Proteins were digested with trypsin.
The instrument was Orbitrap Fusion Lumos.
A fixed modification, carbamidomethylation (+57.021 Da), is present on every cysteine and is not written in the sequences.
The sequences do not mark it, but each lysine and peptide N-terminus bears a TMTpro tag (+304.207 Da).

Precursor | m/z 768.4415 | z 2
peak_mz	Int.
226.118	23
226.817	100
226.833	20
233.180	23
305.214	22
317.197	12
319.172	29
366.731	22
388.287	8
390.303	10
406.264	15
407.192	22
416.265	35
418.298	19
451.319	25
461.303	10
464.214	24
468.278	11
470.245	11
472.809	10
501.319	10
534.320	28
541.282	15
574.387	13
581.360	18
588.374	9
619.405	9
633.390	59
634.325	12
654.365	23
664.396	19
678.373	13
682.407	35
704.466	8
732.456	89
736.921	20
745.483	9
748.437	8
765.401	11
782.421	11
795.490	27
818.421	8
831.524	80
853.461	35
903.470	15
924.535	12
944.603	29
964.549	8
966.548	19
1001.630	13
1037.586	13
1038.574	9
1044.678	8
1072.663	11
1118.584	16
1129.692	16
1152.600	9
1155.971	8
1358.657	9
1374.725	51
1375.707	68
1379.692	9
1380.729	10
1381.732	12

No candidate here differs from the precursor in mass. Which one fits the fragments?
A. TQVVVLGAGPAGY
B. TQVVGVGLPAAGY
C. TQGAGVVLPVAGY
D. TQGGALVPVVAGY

A, TQVVVLGAGPAGY. The counts of b and y ions that match are 11 for A, 4 for B, 2 for C and 2 for D.

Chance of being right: 99%
Matched peaks: internal AGP (226.118) | tag ion (305.214) | b1 (406.264) | y4 (407.192) | y5 (464.214) | b2 (534.320) | b3 (633.390) | a4 (704.466) | b4 (732.456) | b5 (831.524) | b6 (944.603) | b7 (1001.630) | a8 (1044.678) | b8 (1072.663) | b9 (1129.692)